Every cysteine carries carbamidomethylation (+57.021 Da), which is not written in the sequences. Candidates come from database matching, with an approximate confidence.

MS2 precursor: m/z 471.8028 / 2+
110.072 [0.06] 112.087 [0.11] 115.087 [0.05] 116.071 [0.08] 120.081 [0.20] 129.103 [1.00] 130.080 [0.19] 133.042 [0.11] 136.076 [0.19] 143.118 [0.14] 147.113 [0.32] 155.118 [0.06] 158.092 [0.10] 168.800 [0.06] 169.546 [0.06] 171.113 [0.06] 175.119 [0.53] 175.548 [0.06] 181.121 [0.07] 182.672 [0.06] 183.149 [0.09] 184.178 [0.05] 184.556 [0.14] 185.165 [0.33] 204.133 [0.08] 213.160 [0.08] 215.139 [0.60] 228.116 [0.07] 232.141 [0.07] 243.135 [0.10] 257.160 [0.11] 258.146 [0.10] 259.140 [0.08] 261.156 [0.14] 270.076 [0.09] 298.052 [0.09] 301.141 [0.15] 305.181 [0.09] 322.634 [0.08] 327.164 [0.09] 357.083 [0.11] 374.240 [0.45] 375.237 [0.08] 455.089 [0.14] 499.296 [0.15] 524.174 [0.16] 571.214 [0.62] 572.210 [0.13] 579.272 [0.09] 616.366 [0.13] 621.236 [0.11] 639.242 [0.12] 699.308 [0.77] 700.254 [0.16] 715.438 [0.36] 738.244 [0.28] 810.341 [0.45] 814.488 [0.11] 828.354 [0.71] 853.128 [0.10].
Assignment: KVVLELGGK, probable, 90%
Molecular formula: C43H79N11O12
Theoretical neutral mass: 941.5910 Da
Share of listed intensity explained: 24%
Bonds covered: 7 of 8
Residues whose order the peaks leave open: L4-E5
Marked peaks: 129.103 = y1-H2O; 374.240 = y4; 715.438 = y7; 147.113 = y1; 261.156 = y3; 616.366 = y6; 814.488 = y8; 243.135 = y5-H2O++; 204.133 = y2

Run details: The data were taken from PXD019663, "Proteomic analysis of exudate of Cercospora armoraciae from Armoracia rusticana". The origin of the sample is Cercospora armoraciae. Exudate collected after 20 days on PDA; cold acetone precipitation, urea/SDS solubilisation, DTT/iodoacetamide, filter-aided trypsin digestion; nano-LC C18 120 min gradient on Q Exactive, data-dependent HCD MS/MS, label-free. Sample conditions: material: hyphal exudate droplets; medium: potato dextrose agar; time: 20 days growth. Peptides were produced with trypsin as the protease. The data come from Orbitrap Fusion Lumos.